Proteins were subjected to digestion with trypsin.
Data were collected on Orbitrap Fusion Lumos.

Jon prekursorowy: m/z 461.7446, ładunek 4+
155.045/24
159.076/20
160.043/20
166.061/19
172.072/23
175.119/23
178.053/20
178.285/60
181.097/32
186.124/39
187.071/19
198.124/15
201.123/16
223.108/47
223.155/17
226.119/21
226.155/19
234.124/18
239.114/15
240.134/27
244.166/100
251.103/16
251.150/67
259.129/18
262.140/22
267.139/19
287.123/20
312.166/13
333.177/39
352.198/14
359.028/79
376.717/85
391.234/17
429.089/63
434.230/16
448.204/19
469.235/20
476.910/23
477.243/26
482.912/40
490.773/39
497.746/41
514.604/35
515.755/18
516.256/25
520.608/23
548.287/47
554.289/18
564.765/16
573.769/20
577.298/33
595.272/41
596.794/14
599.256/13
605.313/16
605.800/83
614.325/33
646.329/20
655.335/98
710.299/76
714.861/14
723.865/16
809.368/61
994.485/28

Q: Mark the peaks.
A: 155.05 b(2)-NH3, 172.07 b(2), 262.14 y(2), 333.18 y(3), 352.20 int(IHT), 448.20 y(4), 469.24 y(8)²⁺, 482.91 y(13)³⁺, 497.75 y(9)²⁺, 520.61 y(14)³⁺, 554.29 y(10)²⁺, 595.27 y(5), 646.33 y(12)-H2O²⁺, 655.34 y(12)²⁺, 710.30 y(6), 714.86 y(13)-H2O²⁺, 723.87 y(13)²⁺, 809.37 y(7), 994.49 y(9)

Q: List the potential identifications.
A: NGIIHTTIGKVDFDADK
Confidence in the match: very high

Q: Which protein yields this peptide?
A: Large ribosomal subunit protein uL1 (rplA, P0A7L2), residues 168 to 184.